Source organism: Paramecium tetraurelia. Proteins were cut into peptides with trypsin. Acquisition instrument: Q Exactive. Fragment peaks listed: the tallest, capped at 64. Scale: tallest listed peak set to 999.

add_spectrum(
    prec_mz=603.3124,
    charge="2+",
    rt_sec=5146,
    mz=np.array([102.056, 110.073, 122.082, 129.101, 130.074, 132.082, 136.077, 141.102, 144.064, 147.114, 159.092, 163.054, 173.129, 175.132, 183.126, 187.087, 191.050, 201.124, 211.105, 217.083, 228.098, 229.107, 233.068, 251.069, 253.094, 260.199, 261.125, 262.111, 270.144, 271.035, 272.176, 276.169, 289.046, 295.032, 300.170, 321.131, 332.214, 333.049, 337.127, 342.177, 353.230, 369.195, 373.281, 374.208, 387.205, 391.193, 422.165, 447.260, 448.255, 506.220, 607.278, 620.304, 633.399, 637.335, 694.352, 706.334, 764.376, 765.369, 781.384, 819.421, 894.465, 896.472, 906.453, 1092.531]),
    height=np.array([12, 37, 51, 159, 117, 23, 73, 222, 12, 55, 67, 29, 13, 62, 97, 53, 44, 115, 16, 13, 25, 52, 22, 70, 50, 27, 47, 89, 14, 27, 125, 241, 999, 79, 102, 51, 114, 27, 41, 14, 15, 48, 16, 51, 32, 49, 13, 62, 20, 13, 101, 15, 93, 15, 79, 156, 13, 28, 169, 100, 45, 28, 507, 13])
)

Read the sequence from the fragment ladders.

The uncharged mass of the precursor at m/z 603.3124 (2+) is 1204.610 Da.

y ions: C-terminus first, starting mass water plus a proton (19.018):
y2 276.169: +257.151 = a gap that may be E + K, or R + T (this step gives no order)
y3 391.193: +115.024 = D
y4 506.220: +115.027 = D
y6 706.334: +200.114 = a gap that may be L/I + S, or T + V (this step gives no order)
y7 819.421: +113.087 = L/I
y8 906.453: +87.032 = S
y9 1092.531: +186.078 = W
Mass difference, last y ion to MH+: 113.09 = L/I

Take a proton (1.007) as the start and read the b series from the N-terminus:
b2 300.170: +299.163 = a gap that may be L/I + W (this step gives no order)
b3 387.205: +87.035 = S

From these steps alone: LWSL<200.114>DD<257.151>. Read L as L or I.

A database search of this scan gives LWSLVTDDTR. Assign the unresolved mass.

200.114 Da is VT, whose residues add up to 200.116.
257.151 Da is TR, whose residues add up to 257.149.
Calculated mass 1204.609 Da; observed 1204.610 Da.

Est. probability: 99%
Ion assignments: 159.092 is imm(W), 272.176 is a2, 276.169 is y2, 300.170 is b2, 369.195 is b3-H2O, 387.205 is b3, 391.193 is y3, 506.220 is y4, 706.334 is y6, 819.421 is y7, 906.453 is y8, 1092.531 is y9